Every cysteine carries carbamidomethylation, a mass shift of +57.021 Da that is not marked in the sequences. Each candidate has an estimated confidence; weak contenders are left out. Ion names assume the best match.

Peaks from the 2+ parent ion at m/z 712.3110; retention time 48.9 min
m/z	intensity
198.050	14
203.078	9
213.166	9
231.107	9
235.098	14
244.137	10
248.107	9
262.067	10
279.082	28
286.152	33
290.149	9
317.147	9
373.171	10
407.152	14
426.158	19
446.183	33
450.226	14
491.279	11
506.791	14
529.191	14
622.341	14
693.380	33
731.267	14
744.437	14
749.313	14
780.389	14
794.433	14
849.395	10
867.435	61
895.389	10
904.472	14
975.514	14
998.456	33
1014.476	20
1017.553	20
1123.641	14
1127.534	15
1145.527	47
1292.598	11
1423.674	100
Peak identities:
622.341  y5
693.380  y6 +A
867.435  y8 +SS
1014.476  y9 +M(+15.99)
1292.598  y11 +MF
731.267  b6
286.152  y2-NH3
235.098  a2
426.158  MFM(+15.99) internal
Peptide candidates: {"MMFM(+15.99)SSATAFQR": "more likely than not", "MM(+15.99)FMSSATAFQR": "less likely", "M(+15.99)MFMSSATAFQR": "less likely"}
The fragments leave the site open.
From protein: Microsomal glutathione S-transferase 1 (Mgst1, Q91VS7)
Protein positions: 27-38
Protein's organism: Mus musculus
Measured neutral mass: 1422.607 Da

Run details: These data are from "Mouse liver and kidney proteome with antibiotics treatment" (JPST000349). Organism(s): Mus musculus. Proteins were proteolysed with trypsin. Mass spectrometer used: TripleTOF 5600.